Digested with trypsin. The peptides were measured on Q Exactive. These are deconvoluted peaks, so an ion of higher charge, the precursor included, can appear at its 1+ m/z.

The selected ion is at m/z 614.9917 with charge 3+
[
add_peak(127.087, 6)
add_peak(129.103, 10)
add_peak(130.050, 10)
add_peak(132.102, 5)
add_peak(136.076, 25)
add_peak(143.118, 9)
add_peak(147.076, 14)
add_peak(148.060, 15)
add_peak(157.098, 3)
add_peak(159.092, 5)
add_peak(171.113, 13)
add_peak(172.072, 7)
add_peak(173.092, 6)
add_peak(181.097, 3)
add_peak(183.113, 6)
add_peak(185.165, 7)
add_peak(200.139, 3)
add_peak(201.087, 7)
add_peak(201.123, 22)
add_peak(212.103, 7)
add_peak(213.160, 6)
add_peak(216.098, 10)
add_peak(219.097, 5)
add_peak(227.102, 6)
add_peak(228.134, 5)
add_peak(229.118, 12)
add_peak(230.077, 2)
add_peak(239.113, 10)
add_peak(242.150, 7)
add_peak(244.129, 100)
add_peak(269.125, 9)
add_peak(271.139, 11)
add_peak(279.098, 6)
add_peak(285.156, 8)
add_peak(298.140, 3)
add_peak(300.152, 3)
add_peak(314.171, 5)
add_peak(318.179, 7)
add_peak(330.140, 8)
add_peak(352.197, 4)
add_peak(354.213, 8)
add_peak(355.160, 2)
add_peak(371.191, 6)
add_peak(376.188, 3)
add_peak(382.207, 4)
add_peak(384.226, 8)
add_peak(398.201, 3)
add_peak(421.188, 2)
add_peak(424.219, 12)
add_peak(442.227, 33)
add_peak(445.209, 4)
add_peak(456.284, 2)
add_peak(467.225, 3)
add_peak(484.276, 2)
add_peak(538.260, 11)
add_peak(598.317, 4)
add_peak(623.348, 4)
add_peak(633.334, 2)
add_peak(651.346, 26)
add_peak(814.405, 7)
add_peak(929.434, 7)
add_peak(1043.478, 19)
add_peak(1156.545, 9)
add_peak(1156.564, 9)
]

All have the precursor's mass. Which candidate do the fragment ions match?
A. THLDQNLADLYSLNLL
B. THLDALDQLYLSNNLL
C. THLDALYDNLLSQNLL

C
Count of matched b and y ions: 6 for A, 6 for B and 10 for C.

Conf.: secure, 99%
Matched peaks: 132.102: y1; 239.113: b2; 352.197: b3; 467.225: b4; 538.260: b5; 651.346: b6; 814.405: b7; 929.434: b8; 1043.478: b9; 1156.564: b10; 633.334: b6-H2O; 623.348: a6; 330.140: internal SQN; 136.076: imm. Y